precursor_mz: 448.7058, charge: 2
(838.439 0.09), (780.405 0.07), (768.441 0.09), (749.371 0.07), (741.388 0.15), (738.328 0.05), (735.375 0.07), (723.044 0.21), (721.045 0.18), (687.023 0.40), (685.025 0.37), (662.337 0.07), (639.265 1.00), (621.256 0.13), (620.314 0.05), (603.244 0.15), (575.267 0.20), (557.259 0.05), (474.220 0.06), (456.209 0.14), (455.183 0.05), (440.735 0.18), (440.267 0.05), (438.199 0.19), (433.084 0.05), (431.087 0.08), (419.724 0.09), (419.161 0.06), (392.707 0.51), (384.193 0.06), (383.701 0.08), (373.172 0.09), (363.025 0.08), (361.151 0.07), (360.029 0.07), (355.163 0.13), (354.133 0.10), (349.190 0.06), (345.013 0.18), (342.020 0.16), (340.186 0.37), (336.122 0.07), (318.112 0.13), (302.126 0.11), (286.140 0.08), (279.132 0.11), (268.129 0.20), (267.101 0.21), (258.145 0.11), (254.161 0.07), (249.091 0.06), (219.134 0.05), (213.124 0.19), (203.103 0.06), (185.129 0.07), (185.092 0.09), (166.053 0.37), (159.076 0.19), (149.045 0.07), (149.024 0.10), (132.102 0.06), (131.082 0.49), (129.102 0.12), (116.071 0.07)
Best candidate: SAVPSTSTM(+15.99) 0.99
Calculated monoisotopic mass: 895.3957 Da
Precursor mass error: +1.5 ppm
From protein: Stimulator of interferon genes protein (STING1, Q86WV6)
Protein positions: 349-357
Taxon: Homo sapiens
Neutral mass: 895.397 Da
Ion assignments: {"y1+": 166.053, "y2+": 267.101, "y3+": 354.133, "y4+": 455.183, "y6+": 639.265, "y7+": 738.328, "b2+": 159.076, "b3+": 258.145, "y2-CH4SO+": 203.103, "y2-H2O+": 249.091, "y3-H2O+": 336.122, "y6-CH4SO+": 575.267, "y6-H2O+": 621.256, "a2+": 131.082, "internal PST-H2O": 268.129, "internal PST": 286.140, "internal PSTS": 373.172, "internal PSTST": 474.220}

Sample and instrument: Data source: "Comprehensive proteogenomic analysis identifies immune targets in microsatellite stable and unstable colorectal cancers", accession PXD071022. The sample derives from Homo sapiens. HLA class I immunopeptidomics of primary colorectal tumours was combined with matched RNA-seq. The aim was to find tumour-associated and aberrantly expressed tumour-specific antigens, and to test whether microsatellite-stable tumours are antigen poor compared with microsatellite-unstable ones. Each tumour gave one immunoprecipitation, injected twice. The sample: material: primary tumor tissue (colon); clinical group: colorectal adenocarcinoma; extract: HLA class I peptides (W6/32 immunoprecipitation). Digestion: none; peptides measured without protease treatment. Spectrometer: Orbitrap Ascend.